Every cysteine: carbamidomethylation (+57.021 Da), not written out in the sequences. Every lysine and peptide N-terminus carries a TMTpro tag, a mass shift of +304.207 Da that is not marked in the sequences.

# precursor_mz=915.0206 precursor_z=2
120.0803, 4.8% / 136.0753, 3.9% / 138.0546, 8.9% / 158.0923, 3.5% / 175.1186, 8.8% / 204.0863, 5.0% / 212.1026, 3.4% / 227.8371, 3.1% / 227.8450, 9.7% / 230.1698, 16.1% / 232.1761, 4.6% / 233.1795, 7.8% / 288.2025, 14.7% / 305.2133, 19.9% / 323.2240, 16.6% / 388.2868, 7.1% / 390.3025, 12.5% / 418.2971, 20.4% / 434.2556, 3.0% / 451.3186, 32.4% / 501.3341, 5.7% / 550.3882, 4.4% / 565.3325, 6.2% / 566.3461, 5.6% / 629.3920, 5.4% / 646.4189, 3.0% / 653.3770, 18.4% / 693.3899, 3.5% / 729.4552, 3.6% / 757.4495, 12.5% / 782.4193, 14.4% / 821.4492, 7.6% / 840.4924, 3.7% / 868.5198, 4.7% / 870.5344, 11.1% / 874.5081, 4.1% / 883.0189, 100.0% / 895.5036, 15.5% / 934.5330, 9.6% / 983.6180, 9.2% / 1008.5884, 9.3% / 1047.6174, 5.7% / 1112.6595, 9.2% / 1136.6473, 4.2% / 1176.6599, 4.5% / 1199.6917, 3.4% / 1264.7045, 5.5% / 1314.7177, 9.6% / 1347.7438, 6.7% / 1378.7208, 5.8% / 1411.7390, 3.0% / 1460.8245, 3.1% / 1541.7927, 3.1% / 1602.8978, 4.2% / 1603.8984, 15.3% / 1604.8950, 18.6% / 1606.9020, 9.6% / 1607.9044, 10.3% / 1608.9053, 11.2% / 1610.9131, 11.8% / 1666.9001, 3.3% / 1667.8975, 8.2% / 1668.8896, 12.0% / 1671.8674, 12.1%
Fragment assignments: {"precursor-CH4SO^2+": 883.0189, "y1": 451.3186, "b1": 418.2971, "cleaved tag": 305.2133, "y3": 653.3770, "y5": 895.5036, "y4": 782.4193, "b4-CH4SO": 757.4495, "a1": 390.3025, "b5-CH4SO": 870.5344, "b5": 934.5330, "b9-CH4SO": 1314.7177, "y6": 1008.5884, "b6-CH4SO": 983.6180, "b7-CH4SO": 1112.6595, "b4": 821.4492, "y9-CH4SO": 1347.7438, "b2": 565.3325, "b9": 1378.7208, "b2-CH4SO": 501.3341, "b6": 1047.6174, "y2": 566.3461, "y8": 1264.7045, "b3-CH4SO": 629.3920, "b7": 1176.6599, "y7": 1136.6473, "b3": 693.3899, "b8-CH4SO": 1199.6917, "y9": 1411.7390}
Putative peptide: LM(ox)QQLLESDK (99%)
Modifications: oxidation on M2
Formula: C67[13C]14H139N15[15N]4O25S
Share of listed intensity explained: 59%
Backbone bonds with an ion: 9 of 9
Source protein: Stalled ribosome sensor GCN1 (GCN1, Q92616)
Location: 1381-1390
Order not fixed by the main ion series: none

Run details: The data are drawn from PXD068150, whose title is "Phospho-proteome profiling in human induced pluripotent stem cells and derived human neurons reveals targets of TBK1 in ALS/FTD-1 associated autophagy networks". Sample organism: Homo sapiens. Sample details: method: TMTpro 18-plex, Orbitrap HCD MS2. The peptides result from digestion with trypsin. Fragmentation: HCD.